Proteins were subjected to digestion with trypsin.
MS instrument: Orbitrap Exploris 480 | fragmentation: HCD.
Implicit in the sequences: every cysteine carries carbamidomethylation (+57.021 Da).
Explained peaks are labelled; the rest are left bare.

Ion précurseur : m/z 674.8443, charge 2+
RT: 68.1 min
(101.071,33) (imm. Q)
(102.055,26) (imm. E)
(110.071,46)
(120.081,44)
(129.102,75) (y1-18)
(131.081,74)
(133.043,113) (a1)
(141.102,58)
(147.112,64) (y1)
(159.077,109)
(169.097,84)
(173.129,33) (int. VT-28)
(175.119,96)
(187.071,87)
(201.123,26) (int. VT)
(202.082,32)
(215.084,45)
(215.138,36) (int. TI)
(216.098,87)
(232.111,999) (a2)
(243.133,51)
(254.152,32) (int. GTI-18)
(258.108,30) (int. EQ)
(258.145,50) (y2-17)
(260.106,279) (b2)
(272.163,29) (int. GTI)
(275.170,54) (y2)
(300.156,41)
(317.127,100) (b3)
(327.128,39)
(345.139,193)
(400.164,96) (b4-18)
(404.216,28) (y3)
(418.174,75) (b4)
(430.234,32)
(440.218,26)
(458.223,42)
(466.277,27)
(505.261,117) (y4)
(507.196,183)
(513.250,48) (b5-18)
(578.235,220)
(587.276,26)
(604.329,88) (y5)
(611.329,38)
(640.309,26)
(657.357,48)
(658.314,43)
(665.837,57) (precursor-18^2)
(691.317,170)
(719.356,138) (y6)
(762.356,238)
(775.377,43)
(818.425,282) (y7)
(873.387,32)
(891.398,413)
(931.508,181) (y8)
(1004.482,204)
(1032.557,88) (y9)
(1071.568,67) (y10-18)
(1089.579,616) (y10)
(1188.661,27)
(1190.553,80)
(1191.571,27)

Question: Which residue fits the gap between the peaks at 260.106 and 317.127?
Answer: The gap amounts to 57.021; the matching residue is glycine (G) at residue mass 57.021.

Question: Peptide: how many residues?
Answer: The peptide has 12 residues.

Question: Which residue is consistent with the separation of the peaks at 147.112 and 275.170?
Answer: The residue matching the gap of 128.058 is glutamine (Q), residue mass 128.059.

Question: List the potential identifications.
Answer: CVGTIVDVTEQK
ID confidence: 99%
Next best: none
Another precursor seems to contribute: SAGEIEALAGCDR [z=2] - b2 (159.077) | y1 (175.119) | b3 (216.098) | b4 (345.139) | b5 (458.223) | y4 (507.196) | y5 (578.235) | y6 (691.317) | y7 (762.356) | y8 (891.398) | y9 (1004.482) | y11 (1190.553)